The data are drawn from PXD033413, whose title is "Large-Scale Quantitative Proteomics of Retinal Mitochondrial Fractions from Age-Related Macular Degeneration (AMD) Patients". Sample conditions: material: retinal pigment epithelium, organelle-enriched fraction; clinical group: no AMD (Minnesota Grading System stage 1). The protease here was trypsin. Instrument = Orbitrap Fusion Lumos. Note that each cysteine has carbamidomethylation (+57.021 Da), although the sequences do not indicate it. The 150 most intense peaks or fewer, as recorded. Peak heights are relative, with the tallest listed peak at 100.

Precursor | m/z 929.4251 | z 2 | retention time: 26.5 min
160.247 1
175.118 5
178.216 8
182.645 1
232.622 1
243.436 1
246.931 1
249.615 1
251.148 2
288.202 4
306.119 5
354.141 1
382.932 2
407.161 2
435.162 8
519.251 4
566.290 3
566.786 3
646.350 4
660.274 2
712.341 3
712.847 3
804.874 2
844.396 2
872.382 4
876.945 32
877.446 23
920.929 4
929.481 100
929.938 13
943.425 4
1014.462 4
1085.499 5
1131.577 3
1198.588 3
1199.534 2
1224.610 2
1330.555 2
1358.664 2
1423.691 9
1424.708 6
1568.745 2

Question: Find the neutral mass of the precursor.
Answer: First m/z − 1.00728, then × 2: 1856.836 Da.

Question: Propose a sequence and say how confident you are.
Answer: (pyro)-QGHEPQLAAAHTDGASER
Chance of being right: 0.99
Competing matches: none found

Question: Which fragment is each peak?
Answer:
m/z 1423.69: y14
m/z 435.16: b4
m/z 175.12: y1
m/z 306.12: b3
m/z 1085.50: y11
m/z 1014.46: y10
m/z 519.25: y5
m/z 920.93: parent-NH3^2+
m/z 872.38: y8
m/z 943.43: y9
m/z 712.85: y14^2+ 13C
m/z 1198.59: y12
m/z 712.34: y14^2+
m/z 844.40: b8
m/z 660.27: b6
m/z 354.14: internal HTD

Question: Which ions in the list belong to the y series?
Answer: y1, y5, y8, y9, y10, y11, y12 and y14.

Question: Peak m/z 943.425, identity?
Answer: What appears at m/z 943.425 is y9, namely the last 9 residues (AHTDGASER), charge 1+.

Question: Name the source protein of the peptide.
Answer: V-type proton ATPase 116 kDa subunit a 3 (TCIRG1, Q13488), residues 134 to 151.